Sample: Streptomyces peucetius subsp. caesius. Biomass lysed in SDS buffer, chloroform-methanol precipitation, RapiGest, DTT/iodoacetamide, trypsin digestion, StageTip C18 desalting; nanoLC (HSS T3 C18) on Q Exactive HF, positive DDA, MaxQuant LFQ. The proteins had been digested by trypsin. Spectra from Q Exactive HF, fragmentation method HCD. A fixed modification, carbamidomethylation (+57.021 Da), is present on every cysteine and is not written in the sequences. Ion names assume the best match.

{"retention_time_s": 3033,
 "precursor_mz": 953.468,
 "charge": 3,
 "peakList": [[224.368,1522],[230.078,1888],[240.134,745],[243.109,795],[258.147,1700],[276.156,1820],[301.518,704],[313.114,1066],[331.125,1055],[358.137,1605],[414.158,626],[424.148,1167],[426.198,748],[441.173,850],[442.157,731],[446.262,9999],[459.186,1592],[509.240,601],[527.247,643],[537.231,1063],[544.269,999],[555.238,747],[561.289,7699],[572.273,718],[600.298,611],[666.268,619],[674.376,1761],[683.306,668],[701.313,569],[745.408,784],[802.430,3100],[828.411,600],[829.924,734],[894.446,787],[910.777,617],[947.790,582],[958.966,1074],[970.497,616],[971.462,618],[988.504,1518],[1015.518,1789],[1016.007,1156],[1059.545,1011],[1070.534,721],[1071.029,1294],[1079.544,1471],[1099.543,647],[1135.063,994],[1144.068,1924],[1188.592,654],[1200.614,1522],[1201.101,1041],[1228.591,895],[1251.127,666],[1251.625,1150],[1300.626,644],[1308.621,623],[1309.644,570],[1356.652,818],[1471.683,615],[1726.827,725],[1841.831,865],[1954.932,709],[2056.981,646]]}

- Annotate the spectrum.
  m/z 276.156: y2
m/z 446.262: y4
m/z 561.289: y5
m/z 674.376: y6
m/z 745.408: y7
m/z 802.430: y8
m/z 988.504: y9
m/z 1059.545: y10
m/z 1188.592: y11
m/z 829.924: y15(2+)
m/z 894.446: y16(2+)
m/z 958.966: y17(2+)
m/z 1015.518: y18(2+)
m/z 1079.544: y19(2+)
m/z 1144.068: y20(2+)
m/z 1200.614: y21(2+)
m/z 1251.127: y22(2+)
m/z 1308.621: y23(2+)
m/z 910.777: y24(3+)
m/z 243.109: b3
m/z 358.137: b4
m/z 459.186: b5
m/z 572.273: b6
m/z 701.313: b7
m/z 2056.981: b18
m/z 1356.652: b25(2+)
m/z 258.147: y2-H2O
m/z 544.269: y5-NH3
m/z 970.497: y9-H2O
m/z 1070.534: y19-H2O(2+)
m/z 1071.029: y19-NH3(2+)
m/z 1135.063: y20-H2O(2+)
m/z 441.173: b5-H2O
m/z 442.157: b5-NH3
m/z 555.238: b6-NH3
m/z 683.306: b7-H2O
m/z 947.790: precursor-NH3(3+)
m/z 230.078: internal ND
m/z 313.114: internal NDT-H2O
m/z 331.125: internal NDT
m/z 1251.625: y22(2+) M+1

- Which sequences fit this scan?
  1) GANDTLEQLEEARDKEAWGAIN[Deamidated]GLEK, confident